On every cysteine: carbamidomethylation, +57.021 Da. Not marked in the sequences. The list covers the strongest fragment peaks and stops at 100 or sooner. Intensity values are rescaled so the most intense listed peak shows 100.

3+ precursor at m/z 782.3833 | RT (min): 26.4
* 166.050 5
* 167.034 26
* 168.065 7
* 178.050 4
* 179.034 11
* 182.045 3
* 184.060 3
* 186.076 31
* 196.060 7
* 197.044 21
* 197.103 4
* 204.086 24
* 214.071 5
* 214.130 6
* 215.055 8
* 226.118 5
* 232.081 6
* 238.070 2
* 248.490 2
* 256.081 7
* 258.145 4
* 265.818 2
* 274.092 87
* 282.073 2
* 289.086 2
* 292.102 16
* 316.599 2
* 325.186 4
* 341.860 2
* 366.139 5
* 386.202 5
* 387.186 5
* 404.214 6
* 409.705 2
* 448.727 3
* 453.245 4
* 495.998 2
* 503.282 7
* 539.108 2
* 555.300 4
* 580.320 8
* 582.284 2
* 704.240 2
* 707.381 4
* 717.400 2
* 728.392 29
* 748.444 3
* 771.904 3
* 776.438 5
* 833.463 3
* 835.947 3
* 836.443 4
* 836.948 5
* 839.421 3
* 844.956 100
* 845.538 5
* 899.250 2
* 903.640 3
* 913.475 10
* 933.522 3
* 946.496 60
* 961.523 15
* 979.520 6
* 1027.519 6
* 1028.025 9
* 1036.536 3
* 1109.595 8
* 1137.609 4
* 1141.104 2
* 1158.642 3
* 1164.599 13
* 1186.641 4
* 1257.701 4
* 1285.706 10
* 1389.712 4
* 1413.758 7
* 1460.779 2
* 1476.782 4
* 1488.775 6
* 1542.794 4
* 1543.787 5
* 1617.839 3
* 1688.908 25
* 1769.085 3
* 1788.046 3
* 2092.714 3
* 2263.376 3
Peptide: GRPT[Glycan:O-HexNAc1Hex1NeuAc1]PAPVGQPQVQEK - 90%
Chemical formula: C98H161N25O41; Calculated monoisotopic mass: 2344.1282 Da; Backbone bonds with an ion: 9 of 15; Protein match: Fibrinogen beta chain (fgb, A0A671UJ46); Organism: Sparus aurata
Annotation:
ion	m/z
HexNAc-2H2O	168.065
HexNAc-H2O	186.076
b2-NH3+	197.103
HexNAc	204.086
b2+	214.130
QP internal	226.118
y2-H2O+	258.145
NeuAc-H2O	274.092
NeuAc	292.102
PQV internal	325.186
HexHexNAc	366.139
y3-H2O+	386.202
y3-NH3+	387.186
y3+	404.214
y8-NH3++	448.727
QPQV internal	453.245
y4+	503.282
y10++	555.300
b6+	580.320
PQVQE internal	582.284
b14++	707.381
y6+	728.392
a8+	748.444
b15++	771.904
b8+	776.438
b9+	833.463
y7-NH3+	839.421
Y0++	844.956
y8+	913.475
a10+	933.522
Y1++	946.496
b10+	961.523
y10+	1109.595
a12+	1158.642
b12+	1186.641
a13+	1257.701
b13+	1285.706
b14+	1413.758
b15+	1542.794
b15+ 13C	1543.787
Y0+	1688.908

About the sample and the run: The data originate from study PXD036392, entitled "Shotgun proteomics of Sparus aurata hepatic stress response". Taxonomy: Sparus aurata. Recorded for this sample: material: liver; trial: overcrowding; time: 54 days. The enzyme used for digestion was trypsin. Spectrometer: Q Exactive.